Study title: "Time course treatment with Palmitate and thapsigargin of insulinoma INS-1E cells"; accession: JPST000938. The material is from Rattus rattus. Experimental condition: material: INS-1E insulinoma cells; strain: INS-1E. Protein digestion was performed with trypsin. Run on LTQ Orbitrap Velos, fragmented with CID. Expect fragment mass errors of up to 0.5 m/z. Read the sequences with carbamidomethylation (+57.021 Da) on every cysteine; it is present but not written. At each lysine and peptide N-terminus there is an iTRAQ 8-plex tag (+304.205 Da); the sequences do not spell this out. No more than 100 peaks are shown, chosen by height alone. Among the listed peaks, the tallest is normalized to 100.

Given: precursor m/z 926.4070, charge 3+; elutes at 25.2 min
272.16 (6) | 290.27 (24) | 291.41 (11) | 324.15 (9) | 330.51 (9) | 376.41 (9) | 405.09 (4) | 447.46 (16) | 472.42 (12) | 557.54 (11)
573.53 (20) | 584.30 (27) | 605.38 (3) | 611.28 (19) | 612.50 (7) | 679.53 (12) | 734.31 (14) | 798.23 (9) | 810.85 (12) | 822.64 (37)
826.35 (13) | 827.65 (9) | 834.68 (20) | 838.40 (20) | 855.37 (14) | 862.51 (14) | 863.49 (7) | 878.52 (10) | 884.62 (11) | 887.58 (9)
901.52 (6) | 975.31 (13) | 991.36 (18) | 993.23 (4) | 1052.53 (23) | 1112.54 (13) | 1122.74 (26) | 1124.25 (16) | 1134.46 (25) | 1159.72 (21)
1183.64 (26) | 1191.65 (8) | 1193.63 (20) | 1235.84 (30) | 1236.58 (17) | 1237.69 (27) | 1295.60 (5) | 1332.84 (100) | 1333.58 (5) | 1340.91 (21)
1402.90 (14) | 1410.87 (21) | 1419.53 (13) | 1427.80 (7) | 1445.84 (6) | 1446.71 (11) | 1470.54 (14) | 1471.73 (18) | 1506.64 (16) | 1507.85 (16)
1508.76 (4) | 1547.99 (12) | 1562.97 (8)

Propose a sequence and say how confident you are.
{"AVHCEGAELSSPDEQEEDAEDR": "99%"}

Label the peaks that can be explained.
290.27 (y2), 605.38 (y5), 734.31 (y6), 991.36 (y8), 1332.84 (y11), 1419.53 (y12), 1506.64 (y13), 376.41 (b1), 901.52 (b5), 1445.84 (b11), 272.16 (y2-H2O), 472.42 (y4-H2O), 1340.91 (b10-H2O), 1427.80 (b11-H2O), 447.46 (a2), 1235.84 (b20-H2O++ or y10)

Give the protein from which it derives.
Non-SMC condensin I complex, subunit G (Ncapg, D3ZD72, Rattus norvegicus), residues 662 to 683.

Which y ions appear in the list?
y2, y5, y6, y8, y11, y12 and y13.

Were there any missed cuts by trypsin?
Zero missed sites.